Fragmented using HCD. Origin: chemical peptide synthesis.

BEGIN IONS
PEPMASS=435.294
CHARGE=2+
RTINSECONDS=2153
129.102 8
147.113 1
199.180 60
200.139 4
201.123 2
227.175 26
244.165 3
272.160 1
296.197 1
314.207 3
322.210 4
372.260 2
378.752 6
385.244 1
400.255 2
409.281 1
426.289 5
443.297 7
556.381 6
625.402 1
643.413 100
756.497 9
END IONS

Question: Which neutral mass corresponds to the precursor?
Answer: 868.573 Da, the result of (m/z minus 1.00728) times 2.

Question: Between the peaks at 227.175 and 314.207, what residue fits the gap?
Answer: The two peaks differ by 87.032; this matches serine (S), residue mass 87.032.

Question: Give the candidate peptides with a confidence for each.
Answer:
#1 IISLAKPK (confidence 99%)

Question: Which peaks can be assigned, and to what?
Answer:
- y6, 643.413
- a2, 199.180
- b2, 227.175
- y7, 756.497
- y1-H2O, 129.102
- y4, 443.297
- y5, 556.381
- y7(2+), 378.752
- p-H2O(2+), 426.289
- internal AK, 200.139
- y6(2+), 322.210
- b3, 314.207
- y2, 244.165
- internal SLAK, 400.255
- y3, 372.260
- internal IS, 201.123
- b3-H2O, 296.197
- y6-H2O, 625.402
- internal SLA, 272.160
- y1, 147.113
- b4-H2O, 409.281
- internal ISLA, 385.244

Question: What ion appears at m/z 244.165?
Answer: Identity of m/z 244.165: y2 - the last 2 residues (PK), charge 1+.

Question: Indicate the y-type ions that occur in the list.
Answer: y1, y2, y3, y4, y5, y6 and y7.

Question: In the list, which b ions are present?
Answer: b2 and b3.

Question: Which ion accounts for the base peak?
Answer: At m/z 643.413 the ion is y6, which denotes the last 6 residues (SLAKPK), charge 1+.